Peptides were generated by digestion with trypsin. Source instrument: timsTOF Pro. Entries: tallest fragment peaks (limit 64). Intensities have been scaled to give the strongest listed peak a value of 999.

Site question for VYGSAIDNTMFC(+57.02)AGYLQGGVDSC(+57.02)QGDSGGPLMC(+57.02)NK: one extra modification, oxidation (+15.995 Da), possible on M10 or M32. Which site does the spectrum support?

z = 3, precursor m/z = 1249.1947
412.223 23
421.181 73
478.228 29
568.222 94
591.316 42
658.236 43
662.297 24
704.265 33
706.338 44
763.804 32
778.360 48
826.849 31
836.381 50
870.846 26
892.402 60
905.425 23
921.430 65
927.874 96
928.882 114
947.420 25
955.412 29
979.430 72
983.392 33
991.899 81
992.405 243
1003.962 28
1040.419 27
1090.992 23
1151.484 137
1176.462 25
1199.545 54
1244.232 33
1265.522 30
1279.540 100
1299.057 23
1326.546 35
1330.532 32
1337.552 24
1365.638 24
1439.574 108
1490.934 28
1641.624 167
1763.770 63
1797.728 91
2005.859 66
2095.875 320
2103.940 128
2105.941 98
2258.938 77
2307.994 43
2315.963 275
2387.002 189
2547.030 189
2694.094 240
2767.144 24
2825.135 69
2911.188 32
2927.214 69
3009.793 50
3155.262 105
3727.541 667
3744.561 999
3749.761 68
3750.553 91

It is on M32, making the peptide VYGSAIDNTMFC(+57.02)AGYLQGGVDSC(+57.02)QGDSGGPLM(+15.99)C(+57.02)NK. On the basis of y20 at 2095.875, y22 at 2315.963 and y25 at 2694.094, the site that fits is M32, not M10.

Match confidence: confident, 99%
Annotation:
  421.181 y3
  478.228 b5
  568.222 y4
  591.316 b6
  706.338 b7
  763.804 y14(2+)
  778.360 y6
  870.846 y16(2+)
  892.402 y8
  921.430 b9
  927.874 y18(2+)
  979.430 y9
  983.392 y19-NH3(2+)
  991.899 y19(2+)
  1151.484 y11
  1199.545 b11
  1265.522 y24-NH3(2+)
  1279.540 y12
  1439.574 y13
  1641.624 y15
  1763.770 b16
  1797.728 y17
  2005.859 b19
  2095.875 y20
  2258.938 y21
  2315.963 y22
  2387.002 y23
  2547.030 y24
  2694.094 y25
  2767.144 b26
  2825.135 y26
  2911.188 b28
  3155.262 y29